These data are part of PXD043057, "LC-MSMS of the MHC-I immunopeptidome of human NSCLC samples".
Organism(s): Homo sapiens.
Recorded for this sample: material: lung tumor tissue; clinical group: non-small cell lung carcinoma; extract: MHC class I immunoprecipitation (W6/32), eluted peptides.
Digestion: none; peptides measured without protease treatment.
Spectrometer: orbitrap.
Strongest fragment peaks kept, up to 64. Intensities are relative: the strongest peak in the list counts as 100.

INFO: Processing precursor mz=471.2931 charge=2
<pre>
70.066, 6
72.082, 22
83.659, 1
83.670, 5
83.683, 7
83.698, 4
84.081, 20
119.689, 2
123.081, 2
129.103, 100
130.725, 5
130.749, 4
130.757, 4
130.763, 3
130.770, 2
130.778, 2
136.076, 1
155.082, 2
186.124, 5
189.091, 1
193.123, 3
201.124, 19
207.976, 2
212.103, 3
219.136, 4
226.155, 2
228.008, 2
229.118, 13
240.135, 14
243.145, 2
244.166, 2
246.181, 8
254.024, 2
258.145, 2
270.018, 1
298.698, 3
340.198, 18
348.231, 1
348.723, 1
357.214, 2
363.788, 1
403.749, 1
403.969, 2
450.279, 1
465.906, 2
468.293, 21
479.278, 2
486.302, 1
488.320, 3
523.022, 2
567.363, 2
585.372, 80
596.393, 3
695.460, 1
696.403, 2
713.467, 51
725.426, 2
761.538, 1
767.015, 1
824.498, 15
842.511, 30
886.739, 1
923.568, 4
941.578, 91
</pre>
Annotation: 941.578 -> p, 585.372 -> y6, 713.467 -> y7, 842.511 -> y8, 72.082 -> immonium V, 468.293 -> PGGKK internal, 84.081 -> immonium K-NH3, 201.124 -> a2, 340.198 -> KPGG internal, 824.498 -> b8, 240.135 -> EK-H2O internal, 229.118 -> b2, 246.181 -> y2, 70.066 -> immonium P, 186.124 -> GK internal, 488.320 -> y5, 212.103 -> PGG internal, 258.145 -> EK internal, 696.403 -> b7, 226.155 -> KP internal, 357.214 -> b3, 243.145 -> GGK internal, 155.082 -> PG internal, 403.749 -> b8-H2O 2+, 348.723 -> y7-NH3 2+
Plausible peptides:
#1 VEKPGGKKV: near certain
Modified residues: none
Theoretical neutral mass: 940.5706 Da
Precursor error: +1.1 ppm
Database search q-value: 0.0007
Protein: Atlastin-3 (ATL3, Q6DD88)